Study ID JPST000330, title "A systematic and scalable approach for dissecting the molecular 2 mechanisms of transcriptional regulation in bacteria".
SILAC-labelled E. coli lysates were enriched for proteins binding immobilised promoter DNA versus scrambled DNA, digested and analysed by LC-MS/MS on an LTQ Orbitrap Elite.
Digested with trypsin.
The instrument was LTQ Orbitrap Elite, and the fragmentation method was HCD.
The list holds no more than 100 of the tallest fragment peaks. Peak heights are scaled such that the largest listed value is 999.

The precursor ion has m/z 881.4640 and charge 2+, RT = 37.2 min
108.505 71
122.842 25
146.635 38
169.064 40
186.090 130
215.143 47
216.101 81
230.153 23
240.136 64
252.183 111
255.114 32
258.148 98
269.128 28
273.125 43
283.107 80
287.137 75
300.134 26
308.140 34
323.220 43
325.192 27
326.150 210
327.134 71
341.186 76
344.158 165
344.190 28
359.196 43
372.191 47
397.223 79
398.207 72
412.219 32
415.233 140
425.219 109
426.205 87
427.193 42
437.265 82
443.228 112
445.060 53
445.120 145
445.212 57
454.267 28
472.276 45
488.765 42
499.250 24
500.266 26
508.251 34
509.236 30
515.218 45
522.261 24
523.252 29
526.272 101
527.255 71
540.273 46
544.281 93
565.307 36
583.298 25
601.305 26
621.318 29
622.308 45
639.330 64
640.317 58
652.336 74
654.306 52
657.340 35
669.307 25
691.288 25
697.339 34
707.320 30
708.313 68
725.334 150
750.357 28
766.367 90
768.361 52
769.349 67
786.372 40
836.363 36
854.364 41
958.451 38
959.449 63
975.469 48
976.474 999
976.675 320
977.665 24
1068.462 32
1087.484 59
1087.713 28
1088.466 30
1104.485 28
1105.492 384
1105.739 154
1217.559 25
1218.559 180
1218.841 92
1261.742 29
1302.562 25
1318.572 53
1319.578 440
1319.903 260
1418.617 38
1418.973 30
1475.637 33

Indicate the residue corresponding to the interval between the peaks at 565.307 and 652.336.
With a residue mass of 87.032, serine (S) matches the gap of 87.029.

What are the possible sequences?
ANTGVTLEPINSQNAPK[Label:13C(6)15N(2)], probability 99%

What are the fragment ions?
252.18 y2 +PK[Label:13C(6)15N(2)]
323.22 y3 +A
437.27 y4 +N
565.31 y5 +Q
652.34 y6 +S
766.37 y7 +N
488.77 y9^2+ +PI
186.09 b2 +AN
287.14 b3 +T
344.16 b4 +G
443.23 b5 +V
544.28 b6 +T
657.34 b7 +L
786.37 b8 +E
601.31 y11-NH3^2+
169.06 b2-NH3
269.13 b3-H2O
326.15 b4-H2O
327.13 b4-NH3
425.22 b5-H2O
426.21 b5-NH3
526.27 b6-H2O
527.26 b6-NH3
639.33 b7-H2O
640.32 b7-NH3
768.36 b8-H2O
769.35 b8-NH3
415.23 a5
240.14 internal TGV-H2O
255.11 internal NTG-H2O
258.15 internal TGV
273.13 internal NTG
325.19 internal PIN
359.20 internal TGVT
372.19 internal NTGV
412.22 internal PINS
540.27 internal PINSQ

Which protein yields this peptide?
Glutamate/gamma-aminobutyrate antiporter (gadC, P58229), residues 473 to 489.

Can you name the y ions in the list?
y2, y3, y4, y5, y6, y7 and y9.

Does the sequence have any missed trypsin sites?
No missed sites.